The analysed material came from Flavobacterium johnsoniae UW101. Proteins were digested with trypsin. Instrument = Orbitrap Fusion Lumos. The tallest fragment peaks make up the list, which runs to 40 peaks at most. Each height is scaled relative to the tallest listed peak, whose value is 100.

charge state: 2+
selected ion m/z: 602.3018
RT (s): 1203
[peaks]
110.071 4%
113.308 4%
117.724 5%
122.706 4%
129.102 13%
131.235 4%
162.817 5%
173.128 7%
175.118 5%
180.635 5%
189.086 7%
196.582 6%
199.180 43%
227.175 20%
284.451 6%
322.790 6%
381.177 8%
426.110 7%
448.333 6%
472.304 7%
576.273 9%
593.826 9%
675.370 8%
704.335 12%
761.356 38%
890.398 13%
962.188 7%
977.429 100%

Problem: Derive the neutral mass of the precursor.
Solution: Neutral mass: 1202.589 Da; formula: (m/z − 1.00728) × 2.

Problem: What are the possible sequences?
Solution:
1) IISEGGAAENSR 99%

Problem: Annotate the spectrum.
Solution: 175.118 [y_1]; 199.180 [a_2]; 227.175 [b_2]; 381.177 [y_8++]; 576.273 [y_5]; 704.335 [y_7]; 761.356 [y_8]; 890.398 [y_9]; 977.429 [y_10]

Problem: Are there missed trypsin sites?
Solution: The peptide contains none.

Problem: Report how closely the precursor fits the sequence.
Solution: Using the theoretical m/z of 602.3018, one obtains an error of -0.1 ppm.

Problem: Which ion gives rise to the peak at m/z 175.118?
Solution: m/z 175.118 corresponds to y_1, i.e. the last residue (R), charge 1+.

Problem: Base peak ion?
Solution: The peak at m/z 977.429 is y_10: the last 10 residues (SEGGAAENSR), charge 1+.